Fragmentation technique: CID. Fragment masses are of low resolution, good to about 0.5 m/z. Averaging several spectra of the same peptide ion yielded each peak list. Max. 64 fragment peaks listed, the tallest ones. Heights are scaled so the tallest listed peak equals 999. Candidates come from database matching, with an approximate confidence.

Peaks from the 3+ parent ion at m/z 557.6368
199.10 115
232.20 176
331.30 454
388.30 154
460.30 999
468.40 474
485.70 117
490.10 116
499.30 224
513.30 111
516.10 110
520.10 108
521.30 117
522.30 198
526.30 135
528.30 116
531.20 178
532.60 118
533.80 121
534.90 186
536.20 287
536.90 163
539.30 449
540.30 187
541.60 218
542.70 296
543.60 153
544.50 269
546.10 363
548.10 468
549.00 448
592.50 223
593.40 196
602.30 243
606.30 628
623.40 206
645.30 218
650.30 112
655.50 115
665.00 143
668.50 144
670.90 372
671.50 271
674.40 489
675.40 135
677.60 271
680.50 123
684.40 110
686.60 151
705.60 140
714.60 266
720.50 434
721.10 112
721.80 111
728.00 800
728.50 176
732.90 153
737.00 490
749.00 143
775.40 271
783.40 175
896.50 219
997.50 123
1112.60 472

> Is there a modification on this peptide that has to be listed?
Modifications to report: none.

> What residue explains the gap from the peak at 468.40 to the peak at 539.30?
Gap of 70.90 observed, consistent with residue mass 71.04 for alanine (A).

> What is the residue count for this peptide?
Residues: 16.

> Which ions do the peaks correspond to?
y2 +GR 232.20, y3 +V 331.30, y4 +E 460.30, y6 +DV 674.40, y7 +T 775.40, y7++ 388.30, y11++ 602.30, y13++ +GV 680.50, y14++ +L 737.00, b2 +VV 199.10, b5 +LGV 468.40, b6 +A 539.30, b7 +E 668.50, b8 +D 783.40, b9 +L 896.50, b10 +T 997.50, b10++ 499.30, b11 +D 1112.60, b12++ +V 606.30, b13++ +E 670.90, b14++ +V 720.50, b15++ +G 749.00, b11-H2O++ 548.10, b6 M+1 540.30, y6 M+1 675.40

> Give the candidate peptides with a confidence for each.
VVLGVAEDLTDVEVGR (almost certain, 99%)

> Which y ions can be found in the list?
y2, y3, y4, y6, y7, y11, y13 and y14.